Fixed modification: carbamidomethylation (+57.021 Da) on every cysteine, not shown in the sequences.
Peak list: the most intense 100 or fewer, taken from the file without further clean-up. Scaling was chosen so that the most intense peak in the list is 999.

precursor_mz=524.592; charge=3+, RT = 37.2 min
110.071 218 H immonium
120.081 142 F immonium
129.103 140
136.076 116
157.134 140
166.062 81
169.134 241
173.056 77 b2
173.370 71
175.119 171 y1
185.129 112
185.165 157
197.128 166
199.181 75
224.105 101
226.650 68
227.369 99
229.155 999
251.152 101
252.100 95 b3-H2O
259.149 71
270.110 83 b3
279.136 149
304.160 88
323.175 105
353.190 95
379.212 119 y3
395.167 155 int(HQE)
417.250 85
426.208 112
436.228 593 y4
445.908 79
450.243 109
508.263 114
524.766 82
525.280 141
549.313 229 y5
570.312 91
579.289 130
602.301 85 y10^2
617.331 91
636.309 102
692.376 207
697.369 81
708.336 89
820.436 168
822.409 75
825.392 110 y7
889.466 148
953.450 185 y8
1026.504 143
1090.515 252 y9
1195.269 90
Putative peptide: DGPVIHQEM(ox)IGGFR
Confidence in the match: secure
Modifications: oxidation on M9
Formula: C68H106N20O21S
Calculated mass: 1570.7562 Da
Matched intensity: 32%
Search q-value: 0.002
From protein: Complement C3 (C3, Q2UVX4)
Organism: Bos taurus
Precursor neutral mass: 1570.754 Da
Order taken from the database: D1-G2, E8-M9, G12-F13

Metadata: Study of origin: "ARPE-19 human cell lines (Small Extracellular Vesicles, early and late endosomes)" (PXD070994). The sample was prepared from Homo sapiens. Conditions of this sample: strain: ARPE-19; material: small extracellular vesicles. Digestion protease: trypsin. Instrument of acquisition: Q Exactive HF.